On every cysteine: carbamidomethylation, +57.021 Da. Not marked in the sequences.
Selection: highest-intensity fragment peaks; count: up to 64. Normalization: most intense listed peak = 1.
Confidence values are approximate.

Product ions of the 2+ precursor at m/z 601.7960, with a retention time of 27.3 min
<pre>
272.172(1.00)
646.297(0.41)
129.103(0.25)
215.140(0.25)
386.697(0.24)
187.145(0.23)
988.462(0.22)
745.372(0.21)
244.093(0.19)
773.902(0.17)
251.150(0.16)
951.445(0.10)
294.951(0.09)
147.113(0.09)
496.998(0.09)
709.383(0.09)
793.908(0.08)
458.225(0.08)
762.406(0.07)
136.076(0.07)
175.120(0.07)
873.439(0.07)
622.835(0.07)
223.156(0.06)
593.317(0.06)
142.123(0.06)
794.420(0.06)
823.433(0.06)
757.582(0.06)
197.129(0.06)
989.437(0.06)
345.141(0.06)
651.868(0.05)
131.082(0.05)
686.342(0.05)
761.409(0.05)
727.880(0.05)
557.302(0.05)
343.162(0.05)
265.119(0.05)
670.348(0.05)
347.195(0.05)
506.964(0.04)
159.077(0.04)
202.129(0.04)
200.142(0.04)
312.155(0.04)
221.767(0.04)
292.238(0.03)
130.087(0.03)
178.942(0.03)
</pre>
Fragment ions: {"y1": 175.120, "y2": 272.172, "y5": 646.297, "y6": 745.372, "y7": 873.439, "y8": 988.462, "b2": 215.140, "b4": 458.225, "b5": 557.302, "b2-H2O": 197.129, "b3-H2O": 312.155, "a2": 187.145, "internal DQ": 244.093, "internal DQV": 343.162, "internal TDQ": 345.141}
Interpretation: LTDQVMQN[+0.9840]PR (90%); else LTDQVMQ[+0.9840]NPR (10%)
The fragments leave the site open.
Theoretical neutral mass: 1201.5761 Da
Share of listed intensity explained: 52%
From protein: Nucleosome assembly protein 1-like 4 (NAP1L4, Q99733)
Neutral mass: 1201.577 Da
Stretches of unproven order: L1-T2, M6-N8

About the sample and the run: Species: Homo sapiens. Digestion: trypsin. The data were collected using HCD fragmentation.